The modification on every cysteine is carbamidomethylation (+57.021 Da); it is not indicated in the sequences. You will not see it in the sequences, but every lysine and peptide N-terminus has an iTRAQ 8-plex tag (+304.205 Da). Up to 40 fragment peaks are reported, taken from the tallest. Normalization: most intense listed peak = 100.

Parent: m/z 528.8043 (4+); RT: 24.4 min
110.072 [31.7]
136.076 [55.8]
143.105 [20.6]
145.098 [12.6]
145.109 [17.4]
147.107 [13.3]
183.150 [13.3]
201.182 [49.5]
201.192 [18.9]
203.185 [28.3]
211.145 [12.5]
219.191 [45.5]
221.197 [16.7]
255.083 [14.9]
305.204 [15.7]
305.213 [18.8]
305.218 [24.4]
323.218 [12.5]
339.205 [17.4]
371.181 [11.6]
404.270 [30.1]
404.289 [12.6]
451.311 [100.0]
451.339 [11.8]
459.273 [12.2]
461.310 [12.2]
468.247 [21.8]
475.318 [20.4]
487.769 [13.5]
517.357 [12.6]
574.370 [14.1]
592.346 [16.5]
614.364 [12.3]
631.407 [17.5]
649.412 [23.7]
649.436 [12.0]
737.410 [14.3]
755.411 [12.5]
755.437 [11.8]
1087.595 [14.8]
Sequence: VTSYPLQELQPTK (90%)
Modified residues: only the fixed ones; Share of listed intensity explained: 35%; Order not shown by the fragments: T2-Y4, P5-Q10, P11-T12
Peak assignments: y_1 (451.311) | Y immonium (136.076) | y_3 (649.412) | int. PLQE (468.247) | intact tag (305.213) | y_3-H2O (631.407) | int. PLQ (339.205) | b_4-H2O (737.410) | b_1 (404.289) | b_4 (755.437)

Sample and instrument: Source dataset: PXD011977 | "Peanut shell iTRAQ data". Organism of origin: Arachis hypogaea. Experimental condition: run type: fraction series; material: shell; extract: high-pH reversed-phase peptide fraction; itraq channels: mixed treatment conditions. The digesting enzyme was trypsin. Tandem mass spectra were obtained on TripleTOF 5600.